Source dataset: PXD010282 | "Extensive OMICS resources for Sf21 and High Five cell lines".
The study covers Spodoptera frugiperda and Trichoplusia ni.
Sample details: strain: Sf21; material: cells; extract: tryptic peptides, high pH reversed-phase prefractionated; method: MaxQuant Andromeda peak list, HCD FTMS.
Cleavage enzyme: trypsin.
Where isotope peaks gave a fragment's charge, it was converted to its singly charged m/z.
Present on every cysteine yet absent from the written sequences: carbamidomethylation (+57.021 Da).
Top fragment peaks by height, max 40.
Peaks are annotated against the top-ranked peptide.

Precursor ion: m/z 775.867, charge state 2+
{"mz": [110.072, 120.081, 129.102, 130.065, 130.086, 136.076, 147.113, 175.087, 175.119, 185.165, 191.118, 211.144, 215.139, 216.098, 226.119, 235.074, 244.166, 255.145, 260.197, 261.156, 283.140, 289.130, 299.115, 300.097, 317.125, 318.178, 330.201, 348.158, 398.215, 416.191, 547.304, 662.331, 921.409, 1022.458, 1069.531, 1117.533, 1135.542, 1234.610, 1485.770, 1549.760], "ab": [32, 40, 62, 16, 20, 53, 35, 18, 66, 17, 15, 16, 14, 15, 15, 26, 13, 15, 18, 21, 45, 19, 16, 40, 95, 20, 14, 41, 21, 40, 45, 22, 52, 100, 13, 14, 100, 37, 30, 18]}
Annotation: 175.119: y1 +R | 547.304: y4 +MQI | 662.331: y5 +D | 921.409: y8 +GSD | 1022.458: y9 +T | 1135.542: y10 +I | 1234.610: y11 +V | 317.125: b2 +NW(+15.99) | 416.191: b3 +V | 1117.533: y10-H2O | 299.115: b2-H2O | 300.097: b2-NH3 | 289.130: a2 | 215.139: internal IT
Ranking:
1. NW(+15.99)VITGSDDMQIR - favoured